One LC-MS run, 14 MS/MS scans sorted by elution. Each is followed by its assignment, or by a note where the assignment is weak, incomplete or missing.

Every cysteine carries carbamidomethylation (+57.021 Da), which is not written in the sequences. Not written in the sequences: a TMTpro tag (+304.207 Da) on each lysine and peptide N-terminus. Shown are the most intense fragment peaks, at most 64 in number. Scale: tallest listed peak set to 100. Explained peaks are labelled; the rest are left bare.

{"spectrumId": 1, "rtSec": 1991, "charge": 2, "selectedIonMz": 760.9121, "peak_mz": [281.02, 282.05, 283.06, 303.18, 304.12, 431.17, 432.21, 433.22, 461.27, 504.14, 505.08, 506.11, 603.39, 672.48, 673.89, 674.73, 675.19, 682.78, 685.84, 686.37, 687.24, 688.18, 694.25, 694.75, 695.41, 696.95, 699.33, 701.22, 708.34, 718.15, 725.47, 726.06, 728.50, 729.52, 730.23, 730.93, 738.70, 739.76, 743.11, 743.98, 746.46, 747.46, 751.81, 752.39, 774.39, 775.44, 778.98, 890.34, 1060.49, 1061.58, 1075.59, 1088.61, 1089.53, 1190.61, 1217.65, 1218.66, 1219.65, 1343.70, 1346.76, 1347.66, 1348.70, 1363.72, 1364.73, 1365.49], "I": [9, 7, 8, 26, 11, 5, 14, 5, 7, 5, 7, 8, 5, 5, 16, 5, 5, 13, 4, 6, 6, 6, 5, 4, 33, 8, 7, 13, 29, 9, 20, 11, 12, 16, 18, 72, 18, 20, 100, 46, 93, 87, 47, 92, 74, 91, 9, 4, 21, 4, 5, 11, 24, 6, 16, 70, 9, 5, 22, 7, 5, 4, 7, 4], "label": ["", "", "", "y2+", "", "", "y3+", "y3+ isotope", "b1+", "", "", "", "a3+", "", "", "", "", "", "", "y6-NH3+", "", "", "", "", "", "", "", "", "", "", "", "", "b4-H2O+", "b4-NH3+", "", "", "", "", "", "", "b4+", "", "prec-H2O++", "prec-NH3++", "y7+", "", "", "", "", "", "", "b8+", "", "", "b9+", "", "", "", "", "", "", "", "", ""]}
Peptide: RAVDAAAEEQR isolated at M+1
Chance of being right: 20%
Also possible: RAVDAAAEEQ[Deamidated]R 10%
Observed mass: 1519.810 Da (M+1 peak)

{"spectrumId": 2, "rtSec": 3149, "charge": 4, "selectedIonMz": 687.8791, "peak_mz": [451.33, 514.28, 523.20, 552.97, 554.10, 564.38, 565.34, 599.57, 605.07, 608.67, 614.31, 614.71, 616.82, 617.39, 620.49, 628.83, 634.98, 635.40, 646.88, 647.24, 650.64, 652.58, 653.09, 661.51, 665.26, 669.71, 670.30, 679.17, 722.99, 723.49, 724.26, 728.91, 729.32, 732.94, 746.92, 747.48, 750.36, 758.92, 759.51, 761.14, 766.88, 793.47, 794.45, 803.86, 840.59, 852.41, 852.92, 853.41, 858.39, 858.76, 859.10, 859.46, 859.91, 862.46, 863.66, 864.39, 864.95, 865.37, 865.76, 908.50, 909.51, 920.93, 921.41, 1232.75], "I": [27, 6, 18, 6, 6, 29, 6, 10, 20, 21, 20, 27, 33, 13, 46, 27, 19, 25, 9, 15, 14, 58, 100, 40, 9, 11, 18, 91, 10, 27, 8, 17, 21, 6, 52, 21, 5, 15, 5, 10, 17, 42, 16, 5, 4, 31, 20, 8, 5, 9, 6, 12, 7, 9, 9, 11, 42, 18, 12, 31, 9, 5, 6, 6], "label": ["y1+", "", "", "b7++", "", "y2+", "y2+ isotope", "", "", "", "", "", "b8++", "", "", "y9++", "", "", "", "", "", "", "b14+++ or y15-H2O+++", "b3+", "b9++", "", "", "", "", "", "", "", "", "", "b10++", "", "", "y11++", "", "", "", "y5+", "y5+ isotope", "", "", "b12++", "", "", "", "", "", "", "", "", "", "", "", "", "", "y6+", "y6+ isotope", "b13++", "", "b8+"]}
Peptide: RTVITQTQPYPNHN[Deamidated]GGDIK
Chance of being right: 95%
Mass error: +0.8 ppm
Intensity explained: 38%
Cleavages seen: 10 of 18
Observed mass: 2747.487 Da
Residues whose order the peaks leave open: R1-V3, I4-T7, P11-N12, G15-D17

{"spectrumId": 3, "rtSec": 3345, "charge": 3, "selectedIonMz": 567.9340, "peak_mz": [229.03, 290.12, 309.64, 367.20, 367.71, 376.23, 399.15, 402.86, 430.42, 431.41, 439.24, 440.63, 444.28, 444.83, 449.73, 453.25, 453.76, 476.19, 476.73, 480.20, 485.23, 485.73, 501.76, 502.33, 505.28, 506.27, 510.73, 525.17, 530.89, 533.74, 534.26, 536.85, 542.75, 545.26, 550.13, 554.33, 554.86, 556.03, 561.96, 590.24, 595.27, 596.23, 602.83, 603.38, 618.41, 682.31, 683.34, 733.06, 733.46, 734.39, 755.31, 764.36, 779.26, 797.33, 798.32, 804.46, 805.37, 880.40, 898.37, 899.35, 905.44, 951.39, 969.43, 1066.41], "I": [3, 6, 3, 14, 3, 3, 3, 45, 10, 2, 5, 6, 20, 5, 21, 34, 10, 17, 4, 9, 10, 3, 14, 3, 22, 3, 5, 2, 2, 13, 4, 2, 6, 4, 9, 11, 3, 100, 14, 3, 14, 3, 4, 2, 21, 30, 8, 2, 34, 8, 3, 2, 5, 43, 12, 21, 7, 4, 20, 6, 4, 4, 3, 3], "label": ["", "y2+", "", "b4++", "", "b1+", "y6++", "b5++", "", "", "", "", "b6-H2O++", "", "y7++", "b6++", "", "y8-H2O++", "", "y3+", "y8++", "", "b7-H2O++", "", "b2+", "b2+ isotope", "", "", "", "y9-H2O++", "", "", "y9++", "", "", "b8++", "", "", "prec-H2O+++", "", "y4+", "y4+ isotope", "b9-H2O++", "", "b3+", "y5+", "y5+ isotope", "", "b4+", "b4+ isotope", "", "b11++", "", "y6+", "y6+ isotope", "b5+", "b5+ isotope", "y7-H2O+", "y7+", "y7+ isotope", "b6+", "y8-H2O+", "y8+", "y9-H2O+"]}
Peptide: AEIDATDSDW[Trp->Kynurenin]DR
Chance of being right: 85%
Mass error: -0.7 ppm
Intensity explained: 72%
Cleavages seen: 11 of 11
Observed mass: 1700.780 Da
Residues whose order the peaks leave open: none

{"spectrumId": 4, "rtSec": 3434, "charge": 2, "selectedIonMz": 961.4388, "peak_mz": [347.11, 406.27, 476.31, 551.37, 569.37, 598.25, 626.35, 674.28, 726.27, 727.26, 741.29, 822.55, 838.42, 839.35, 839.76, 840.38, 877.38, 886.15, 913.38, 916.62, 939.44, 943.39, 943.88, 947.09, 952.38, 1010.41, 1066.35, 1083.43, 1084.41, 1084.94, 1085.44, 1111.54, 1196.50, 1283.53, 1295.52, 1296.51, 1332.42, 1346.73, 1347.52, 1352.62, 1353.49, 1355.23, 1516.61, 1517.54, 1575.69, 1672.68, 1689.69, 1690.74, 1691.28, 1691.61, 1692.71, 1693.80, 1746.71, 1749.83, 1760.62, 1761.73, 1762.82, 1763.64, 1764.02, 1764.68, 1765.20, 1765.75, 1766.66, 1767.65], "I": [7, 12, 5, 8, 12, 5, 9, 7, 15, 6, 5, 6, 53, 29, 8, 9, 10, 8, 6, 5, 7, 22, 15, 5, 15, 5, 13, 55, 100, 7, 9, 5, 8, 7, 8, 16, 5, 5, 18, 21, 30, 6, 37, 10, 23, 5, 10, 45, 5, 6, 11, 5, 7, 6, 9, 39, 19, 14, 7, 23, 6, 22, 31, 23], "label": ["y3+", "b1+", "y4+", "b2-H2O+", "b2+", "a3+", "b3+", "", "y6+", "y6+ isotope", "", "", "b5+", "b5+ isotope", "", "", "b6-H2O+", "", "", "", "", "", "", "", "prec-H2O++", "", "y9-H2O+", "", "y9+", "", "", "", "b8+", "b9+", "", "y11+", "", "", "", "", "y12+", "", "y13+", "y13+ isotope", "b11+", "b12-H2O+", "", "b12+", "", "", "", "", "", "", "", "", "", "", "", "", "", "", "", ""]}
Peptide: TYGPDGN[Deamidated]WSYEDGR
Chance of being right: 80%
Also possible: TYGPDGNWSYEDGR isolated at M+1 10%
Observed mass: 1920.863 Da

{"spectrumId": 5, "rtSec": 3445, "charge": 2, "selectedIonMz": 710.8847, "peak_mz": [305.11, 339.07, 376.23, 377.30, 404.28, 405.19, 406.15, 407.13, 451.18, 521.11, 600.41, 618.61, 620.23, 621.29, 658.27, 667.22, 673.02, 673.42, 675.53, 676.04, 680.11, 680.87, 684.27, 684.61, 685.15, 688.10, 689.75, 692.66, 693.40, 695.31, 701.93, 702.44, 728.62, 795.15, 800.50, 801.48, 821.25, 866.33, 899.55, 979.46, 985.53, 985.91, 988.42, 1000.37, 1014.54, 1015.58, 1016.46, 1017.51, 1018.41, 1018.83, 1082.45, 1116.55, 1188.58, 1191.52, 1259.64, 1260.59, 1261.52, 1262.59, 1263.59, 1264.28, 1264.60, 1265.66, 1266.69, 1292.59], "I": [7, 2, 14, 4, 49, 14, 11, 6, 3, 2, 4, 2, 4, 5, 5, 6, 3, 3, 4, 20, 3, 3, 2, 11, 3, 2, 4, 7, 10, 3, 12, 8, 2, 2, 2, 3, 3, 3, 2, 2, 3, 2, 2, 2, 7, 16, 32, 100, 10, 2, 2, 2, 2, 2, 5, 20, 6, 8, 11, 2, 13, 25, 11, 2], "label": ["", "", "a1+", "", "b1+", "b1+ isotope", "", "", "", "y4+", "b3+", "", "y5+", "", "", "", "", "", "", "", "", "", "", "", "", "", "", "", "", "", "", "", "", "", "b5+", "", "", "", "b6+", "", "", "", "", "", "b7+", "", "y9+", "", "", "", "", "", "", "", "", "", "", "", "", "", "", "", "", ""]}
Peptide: VPVAEVDCAR isolated at M+1
Chance of being right: 98%
Intensity explained: 24%
Cleavages seen: 5 of 9
Observed mass: 1419.755 Da (M+1 peak)
Residues whose order the peaks leave open: P2-V3, A4-E5, C8-R10

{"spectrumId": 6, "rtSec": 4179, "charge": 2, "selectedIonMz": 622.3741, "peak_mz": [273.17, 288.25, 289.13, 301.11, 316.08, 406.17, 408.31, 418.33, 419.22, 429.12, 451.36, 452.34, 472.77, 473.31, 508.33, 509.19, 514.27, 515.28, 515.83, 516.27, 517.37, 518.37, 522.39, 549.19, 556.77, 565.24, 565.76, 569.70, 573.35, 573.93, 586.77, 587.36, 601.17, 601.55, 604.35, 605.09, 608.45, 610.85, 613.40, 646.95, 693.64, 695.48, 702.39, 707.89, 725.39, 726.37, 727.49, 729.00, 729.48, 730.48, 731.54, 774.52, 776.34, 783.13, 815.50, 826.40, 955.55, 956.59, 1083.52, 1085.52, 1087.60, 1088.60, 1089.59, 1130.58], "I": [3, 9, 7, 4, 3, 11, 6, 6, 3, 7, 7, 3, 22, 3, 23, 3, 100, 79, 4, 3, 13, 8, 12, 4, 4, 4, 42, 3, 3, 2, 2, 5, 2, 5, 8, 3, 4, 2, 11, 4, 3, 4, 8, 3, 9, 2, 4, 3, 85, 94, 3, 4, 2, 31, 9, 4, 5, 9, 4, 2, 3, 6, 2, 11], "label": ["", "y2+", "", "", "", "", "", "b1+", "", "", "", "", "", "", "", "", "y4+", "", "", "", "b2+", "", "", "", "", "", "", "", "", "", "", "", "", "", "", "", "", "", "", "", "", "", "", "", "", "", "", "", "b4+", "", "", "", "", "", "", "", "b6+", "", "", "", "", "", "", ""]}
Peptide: LVPDPELR isolated at M+1
Chance of being right: 90%
Intensity explained: 29%
Cleavages seen: 4 of 7
Observed mass: 1242.734 Da (M+1 peak)
Residues whose order the peaks leave open: P3-D4, P5-E6, L7-R8

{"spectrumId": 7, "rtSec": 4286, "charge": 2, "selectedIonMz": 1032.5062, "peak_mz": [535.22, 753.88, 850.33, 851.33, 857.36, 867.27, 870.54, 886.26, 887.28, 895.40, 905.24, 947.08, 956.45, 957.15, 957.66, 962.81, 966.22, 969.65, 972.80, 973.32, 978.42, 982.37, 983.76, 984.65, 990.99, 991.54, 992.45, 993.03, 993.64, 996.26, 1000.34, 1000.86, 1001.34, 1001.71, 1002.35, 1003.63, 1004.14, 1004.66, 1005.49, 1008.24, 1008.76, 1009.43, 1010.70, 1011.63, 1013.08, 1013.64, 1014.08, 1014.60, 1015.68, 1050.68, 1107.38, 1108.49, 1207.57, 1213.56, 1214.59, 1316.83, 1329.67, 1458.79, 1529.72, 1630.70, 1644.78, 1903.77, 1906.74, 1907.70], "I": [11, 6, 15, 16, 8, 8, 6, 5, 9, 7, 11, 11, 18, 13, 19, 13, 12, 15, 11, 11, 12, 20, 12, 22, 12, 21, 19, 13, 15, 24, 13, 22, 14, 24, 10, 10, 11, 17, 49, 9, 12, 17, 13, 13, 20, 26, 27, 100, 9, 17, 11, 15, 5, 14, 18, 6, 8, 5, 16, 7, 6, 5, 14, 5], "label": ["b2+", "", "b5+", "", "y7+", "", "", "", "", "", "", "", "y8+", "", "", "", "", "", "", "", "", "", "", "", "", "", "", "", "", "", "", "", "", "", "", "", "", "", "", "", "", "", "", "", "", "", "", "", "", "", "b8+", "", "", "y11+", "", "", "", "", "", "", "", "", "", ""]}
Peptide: DDAEDAADVCPLQAIR isolated at M+1
Chance of being right: 65%
Observed mass: 2062.998 Da (M+1 peak)

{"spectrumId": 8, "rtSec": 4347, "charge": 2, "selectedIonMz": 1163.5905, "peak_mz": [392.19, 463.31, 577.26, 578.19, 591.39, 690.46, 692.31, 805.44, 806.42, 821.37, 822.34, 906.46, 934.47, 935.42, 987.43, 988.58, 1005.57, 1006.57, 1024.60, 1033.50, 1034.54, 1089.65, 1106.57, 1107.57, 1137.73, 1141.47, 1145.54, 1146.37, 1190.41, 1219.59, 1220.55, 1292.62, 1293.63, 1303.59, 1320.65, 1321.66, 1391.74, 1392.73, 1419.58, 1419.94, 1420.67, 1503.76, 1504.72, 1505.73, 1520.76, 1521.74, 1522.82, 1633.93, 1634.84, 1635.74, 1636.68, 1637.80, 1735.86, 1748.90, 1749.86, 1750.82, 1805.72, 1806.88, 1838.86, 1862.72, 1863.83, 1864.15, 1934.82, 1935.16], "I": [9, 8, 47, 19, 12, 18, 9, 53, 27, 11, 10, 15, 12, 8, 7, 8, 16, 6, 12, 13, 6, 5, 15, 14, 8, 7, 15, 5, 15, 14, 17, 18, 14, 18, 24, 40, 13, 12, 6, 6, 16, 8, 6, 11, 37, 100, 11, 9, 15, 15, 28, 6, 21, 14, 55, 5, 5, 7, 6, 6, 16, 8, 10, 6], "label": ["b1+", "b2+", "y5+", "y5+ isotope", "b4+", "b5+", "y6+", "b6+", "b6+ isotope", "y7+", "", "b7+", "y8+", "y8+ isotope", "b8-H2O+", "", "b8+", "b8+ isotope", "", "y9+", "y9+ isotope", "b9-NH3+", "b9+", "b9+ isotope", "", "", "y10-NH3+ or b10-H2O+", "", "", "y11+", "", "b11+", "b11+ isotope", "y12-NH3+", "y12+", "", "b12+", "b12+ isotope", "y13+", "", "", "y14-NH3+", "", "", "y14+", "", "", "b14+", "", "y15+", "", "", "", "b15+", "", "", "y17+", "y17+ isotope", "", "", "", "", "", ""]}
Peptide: SAGAVDTVTGEVLEDSSVER isolated at M+1
Chance of being right: 99%
Intensity explained: 55%
Cleavages seen: 14 of 19
Observed mass: 2325.166 Da (M+1 peak)
Residues whose order the peaks leave open: G10-E11, S16-R20

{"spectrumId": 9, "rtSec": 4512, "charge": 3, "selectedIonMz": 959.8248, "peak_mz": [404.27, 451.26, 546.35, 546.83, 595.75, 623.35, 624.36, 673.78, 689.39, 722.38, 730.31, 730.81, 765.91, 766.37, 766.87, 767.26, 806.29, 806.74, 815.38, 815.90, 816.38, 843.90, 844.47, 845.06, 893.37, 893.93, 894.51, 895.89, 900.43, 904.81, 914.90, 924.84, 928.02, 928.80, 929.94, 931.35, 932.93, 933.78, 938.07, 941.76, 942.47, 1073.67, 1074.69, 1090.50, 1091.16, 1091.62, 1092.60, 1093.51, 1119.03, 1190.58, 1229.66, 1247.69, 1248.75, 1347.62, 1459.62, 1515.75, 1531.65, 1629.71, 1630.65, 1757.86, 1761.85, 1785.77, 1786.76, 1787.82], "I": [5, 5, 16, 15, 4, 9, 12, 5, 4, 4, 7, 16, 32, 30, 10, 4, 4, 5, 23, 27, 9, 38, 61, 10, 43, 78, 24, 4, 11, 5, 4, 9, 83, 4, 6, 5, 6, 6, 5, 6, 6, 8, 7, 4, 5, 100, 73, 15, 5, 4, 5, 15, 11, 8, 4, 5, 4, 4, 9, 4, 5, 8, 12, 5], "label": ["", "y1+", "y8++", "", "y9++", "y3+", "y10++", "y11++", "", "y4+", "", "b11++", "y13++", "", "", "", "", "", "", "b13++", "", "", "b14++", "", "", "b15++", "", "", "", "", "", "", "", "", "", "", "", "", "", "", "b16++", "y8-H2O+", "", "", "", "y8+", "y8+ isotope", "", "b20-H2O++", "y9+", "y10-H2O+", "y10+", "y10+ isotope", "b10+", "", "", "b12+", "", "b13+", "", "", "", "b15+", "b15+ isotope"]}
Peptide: ADYN[Deamidated]GDGYADLAVGVPNGTVDGK
Chance of being right: 75%
Also possible: ADYNGDGYADLAVGVPNGTVDGK isolated at M+1 10%
Observed mass: 2876.453 Da

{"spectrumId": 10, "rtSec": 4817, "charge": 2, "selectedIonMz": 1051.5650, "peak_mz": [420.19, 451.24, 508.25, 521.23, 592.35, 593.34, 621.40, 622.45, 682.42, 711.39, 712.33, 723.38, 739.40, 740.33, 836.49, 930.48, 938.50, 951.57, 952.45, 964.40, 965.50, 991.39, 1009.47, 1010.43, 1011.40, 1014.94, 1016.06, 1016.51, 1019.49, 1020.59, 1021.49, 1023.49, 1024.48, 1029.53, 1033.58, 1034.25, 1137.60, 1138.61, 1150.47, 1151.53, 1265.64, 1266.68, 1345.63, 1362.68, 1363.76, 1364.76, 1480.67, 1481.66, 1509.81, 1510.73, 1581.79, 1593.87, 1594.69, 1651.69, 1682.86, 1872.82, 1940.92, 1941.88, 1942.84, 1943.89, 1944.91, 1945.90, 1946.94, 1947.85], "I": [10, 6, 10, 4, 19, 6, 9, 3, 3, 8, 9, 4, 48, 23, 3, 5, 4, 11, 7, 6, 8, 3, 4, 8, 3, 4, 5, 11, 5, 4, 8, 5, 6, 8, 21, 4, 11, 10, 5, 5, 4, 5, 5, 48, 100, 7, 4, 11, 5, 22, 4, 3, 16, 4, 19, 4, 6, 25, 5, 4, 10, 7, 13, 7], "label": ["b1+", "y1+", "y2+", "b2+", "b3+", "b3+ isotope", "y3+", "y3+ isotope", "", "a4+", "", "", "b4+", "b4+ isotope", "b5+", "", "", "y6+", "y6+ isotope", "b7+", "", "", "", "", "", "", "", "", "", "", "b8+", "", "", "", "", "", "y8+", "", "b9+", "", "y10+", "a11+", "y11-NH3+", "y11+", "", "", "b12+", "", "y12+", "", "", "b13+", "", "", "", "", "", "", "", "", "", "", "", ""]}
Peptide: DTAFPGAGESGWLGK isolated at M+1
Chance of being right: 99%
Intensity explained: 40%
Cleavages seen: 11 of 14
Observed mass: 2101.115 Da (M+1 peak)
Residues whose order the peaks leave open: G6-A7, S10-W12

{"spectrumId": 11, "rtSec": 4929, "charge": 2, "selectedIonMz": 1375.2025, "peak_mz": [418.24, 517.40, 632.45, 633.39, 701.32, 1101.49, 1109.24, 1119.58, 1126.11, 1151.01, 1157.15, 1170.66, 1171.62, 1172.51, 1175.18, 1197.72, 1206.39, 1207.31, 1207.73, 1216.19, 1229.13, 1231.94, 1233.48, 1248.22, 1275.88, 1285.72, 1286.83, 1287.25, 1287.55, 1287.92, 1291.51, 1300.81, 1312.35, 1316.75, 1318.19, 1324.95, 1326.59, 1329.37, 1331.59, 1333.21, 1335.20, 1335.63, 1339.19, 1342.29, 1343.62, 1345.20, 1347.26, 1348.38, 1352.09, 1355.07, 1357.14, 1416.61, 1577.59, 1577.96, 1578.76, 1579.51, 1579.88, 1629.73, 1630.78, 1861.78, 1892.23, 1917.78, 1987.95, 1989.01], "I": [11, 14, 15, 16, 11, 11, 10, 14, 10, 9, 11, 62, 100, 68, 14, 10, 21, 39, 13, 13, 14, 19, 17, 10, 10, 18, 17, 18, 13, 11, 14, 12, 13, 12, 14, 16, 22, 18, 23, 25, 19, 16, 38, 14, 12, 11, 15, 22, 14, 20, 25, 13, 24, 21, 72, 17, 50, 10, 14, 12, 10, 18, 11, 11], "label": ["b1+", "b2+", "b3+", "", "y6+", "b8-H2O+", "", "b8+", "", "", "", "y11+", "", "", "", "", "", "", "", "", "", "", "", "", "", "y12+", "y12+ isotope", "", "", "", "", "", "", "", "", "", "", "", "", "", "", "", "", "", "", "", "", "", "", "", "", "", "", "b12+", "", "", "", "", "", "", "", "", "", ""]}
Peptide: LVDEAGTELTEDGPESVGEIQVR isolated at M+2
Chance of being right: 90%
Intensity explained: 15%
Cleavages seen: 7 of 22
Observed mass: 2748.390 Da (M+2 peak)
Residues whose order the peaks leave open: E4-E8, L9-E11, G13-V17, G18-R23

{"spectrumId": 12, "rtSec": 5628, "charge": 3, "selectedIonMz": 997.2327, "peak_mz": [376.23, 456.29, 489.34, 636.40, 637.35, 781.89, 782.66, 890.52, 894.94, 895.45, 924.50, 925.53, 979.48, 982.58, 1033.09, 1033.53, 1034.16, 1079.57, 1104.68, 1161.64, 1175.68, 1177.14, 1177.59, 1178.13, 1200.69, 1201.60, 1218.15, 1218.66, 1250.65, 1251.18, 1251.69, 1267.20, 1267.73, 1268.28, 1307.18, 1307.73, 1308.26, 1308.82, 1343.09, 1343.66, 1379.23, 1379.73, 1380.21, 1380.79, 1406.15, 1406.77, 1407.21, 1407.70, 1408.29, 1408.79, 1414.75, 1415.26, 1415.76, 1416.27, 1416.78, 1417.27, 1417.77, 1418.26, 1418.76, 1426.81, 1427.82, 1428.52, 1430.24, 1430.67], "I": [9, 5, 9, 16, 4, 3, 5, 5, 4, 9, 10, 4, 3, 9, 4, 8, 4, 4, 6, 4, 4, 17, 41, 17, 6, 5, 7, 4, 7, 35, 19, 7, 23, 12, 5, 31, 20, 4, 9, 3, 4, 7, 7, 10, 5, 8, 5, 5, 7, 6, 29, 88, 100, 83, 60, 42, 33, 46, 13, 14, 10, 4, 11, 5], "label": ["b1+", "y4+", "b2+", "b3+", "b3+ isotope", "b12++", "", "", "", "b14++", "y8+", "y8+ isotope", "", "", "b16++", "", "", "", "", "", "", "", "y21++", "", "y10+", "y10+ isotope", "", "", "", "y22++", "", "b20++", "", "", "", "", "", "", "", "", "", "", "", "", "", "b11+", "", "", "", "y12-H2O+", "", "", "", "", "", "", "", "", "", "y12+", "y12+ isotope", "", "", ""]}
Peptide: AIFPVTATSLTRPEFEQQLVPLAR isolated at M+1
Chance of being right: 80%
Observed mass: 2988.676 Da (M+1 peak)

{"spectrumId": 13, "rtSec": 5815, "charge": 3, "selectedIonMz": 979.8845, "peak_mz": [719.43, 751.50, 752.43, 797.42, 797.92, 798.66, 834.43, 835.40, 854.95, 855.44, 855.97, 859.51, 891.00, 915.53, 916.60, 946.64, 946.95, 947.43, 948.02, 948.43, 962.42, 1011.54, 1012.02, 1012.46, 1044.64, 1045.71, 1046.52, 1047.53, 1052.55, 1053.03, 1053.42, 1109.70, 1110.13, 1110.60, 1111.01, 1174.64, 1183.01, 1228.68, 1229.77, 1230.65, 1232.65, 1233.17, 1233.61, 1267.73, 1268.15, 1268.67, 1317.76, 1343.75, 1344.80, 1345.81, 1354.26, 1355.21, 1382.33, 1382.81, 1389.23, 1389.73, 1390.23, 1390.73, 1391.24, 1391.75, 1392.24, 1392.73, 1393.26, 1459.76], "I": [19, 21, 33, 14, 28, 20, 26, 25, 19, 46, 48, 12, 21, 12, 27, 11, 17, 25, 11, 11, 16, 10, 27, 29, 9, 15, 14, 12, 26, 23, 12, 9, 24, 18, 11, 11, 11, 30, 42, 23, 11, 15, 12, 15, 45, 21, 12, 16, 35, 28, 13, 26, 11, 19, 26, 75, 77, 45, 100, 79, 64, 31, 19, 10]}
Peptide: unknown
Observed mass: 2936.632 Da

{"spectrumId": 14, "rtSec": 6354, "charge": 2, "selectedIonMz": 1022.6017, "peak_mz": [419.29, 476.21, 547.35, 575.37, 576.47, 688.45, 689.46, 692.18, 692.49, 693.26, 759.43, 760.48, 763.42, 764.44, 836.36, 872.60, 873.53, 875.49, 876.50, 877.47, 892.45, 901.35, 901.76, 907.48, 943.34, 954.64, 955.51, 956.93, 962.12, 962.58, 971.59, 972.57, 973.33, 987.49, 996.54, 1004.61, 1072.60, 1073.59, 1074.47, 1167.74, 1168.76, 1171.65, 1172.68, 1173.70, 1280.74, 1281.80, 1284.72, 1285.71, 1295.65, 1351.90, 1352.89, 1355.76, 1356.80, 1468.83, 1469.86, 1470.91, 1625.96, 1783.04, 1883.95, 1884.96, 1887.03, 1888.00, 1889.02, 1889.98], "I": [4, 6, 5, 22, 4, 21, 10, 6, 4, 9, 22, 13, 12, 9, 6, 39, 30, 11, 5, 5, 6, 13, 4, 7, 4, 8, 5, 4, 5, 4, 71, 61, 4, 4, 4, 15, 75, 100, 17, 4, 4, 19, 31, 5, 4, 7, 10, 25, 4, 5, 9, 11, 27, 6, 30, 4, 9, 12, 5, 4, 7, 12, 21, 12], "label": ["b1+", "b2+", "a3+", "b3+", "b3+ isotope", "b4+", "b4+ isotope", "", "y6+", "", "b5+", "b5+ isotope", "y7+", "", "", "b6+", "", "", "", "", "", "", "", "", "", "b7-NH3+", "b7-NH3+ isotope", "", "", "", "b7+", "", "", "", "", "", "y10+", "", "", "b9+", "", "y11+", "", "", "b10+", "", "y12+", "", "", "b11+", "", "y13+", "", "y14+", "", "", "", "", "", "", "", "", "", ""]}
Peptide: NGVLALVPVIAPFADSR isolated at M+1
Chance of being right: 98%
Intensity explained: 40%
Cleavages seen: 10 of 16
Observed mass: 2043.189 Da (M+1 peak)
Residues whose order the peaks leave open: P8-V9, P12-R17

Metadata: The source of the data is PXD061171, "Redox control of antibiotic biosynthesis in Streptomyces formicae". organism=Streptomyces formicae. Sample details: material: whole-cell biomass; medium: SFM agar; time: 5 days growth. Proteins were proteolysed with trypsin. Data were collected with CID fragmentation on Orbitrap Eclipse. MS2 resolution: low (0.5 m/z tolerance).